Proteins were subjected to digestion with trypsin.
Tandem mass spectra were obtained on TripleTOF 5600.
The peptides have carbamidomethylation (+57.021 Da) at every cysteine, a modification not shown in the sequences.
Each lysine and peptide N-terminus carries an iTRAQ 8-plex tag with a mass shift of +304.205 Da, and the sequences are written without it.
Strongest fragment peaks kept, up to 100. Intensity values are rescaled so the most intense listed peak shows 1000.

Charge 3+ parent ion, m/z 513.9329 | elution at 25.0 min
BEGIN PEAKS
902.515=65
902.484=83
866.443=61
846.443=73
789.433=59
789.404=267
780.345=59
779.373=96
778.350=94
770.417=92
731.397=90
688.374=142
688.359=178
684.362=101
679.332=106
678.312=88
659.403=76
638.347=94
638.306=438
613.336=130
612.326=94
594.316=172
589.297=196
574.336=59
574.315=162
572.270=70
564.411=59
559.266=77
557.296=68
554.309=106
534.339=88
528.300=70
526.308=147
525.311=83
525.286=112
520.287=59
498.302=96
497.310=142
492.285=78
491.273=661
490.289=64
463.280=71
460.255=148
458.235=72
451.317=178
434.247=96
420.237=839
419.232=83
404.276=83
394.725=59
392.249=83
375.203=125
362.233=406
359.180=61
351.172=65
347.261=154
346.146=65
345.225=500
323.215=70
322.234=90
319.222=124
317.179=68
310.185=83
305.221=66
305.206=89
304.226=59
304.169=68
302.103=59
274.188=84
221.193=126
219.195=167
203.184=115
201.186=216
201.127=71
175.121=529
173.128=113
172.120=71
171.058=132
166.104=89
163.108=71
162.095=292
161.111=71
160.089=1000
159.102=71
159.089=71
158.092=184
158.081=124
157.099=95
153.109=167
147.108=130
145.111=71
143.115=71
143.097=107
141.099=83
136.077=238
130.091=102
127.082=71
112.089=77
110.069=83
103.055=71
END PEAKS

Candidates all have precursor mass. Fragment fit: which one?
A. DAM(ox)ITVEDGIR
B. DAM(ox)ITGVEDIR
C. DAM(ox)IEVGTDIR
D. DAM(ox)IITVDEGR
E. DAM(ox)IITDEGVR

A, namely DAM(ox)ITVEDGIR.

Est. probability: 99%
Peak identities: {"b1": 420.237, "b2": 491.273, "y1": 175.121, "y3": 345.225, "b3": 638.306, "y7": 789.404, "y5": 589.297, "y1-NH3": 158.092, "y6": 688.359, "b3-CH4SO": 574.315, "y4": 460.255, "y8": 902.484, "a1": 392.249, "a2": 463.280, "y5-NH3": 572.270}